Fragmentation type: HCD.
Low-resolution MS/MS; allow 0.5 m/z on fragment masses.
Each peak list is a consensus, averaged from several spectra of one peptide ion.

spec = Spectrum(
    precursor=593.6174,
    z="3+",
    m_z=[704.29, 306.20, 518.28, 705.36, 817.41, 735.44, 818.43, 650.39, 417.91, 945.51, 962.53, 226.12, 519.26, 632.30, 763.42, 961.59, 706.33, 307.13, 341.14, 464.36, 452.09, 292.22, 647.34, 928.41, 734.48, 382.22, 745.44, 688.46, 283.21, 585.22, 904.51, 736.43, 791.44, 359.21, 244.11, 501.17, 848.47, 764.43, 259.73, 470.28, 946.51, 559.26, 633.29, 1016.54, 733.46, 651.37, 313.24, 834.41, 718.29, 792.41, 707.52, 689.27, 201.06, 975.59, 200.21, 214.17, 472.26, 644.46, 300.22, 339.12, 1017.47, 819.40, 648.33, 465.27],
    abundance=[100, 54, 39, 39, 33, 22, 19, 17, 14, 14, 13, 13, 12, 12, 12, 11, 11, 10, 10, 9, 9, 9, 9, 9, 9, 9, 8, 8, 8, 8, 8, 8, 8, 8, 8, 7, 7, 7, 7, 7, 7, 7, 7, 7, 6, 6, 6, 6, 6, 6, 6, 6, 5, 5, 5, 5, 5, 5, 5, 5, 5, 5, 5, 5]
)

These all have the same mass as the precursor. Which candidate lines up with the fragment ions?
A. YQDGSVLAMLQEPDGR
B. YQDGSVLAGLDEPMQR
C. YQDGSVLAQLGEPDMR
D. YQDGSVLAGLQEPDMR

C, i.e. YQDGSVLAQLGEPDMR. For the b and y ions, the match counts are 7 for A, 7 for B, 14 for C and 11 for D.

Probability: 0.99
Annotation: 259.73 y4++ | 292.22 b2 | 306.20 y2 | 382.22 b7++ | 417.91 b8++ | 464.36 b4 or y8-H2O++ | 518.28 y4 | 519.26 y4 M+1 | 632.30 b6-H2O | 647.34 y5 | 648.33 y5 M+1 | 650.39 b6 | 651.37 b6 M+1 | 704.29 y6 | 705.36 y6 M+1 | 735.44 a7 or y14-H2O++ | 745.44 b7-H2O | 763.42 b7 | 764.43 b7 M+1 | 817.41 y7 | 818.43 y7 M+1 | 834.41 b8 | 945.51 y8 | 946.51 y8 M+1 | 962.53 b9 | 1016.54 y9 | 1017.47 y9 M+1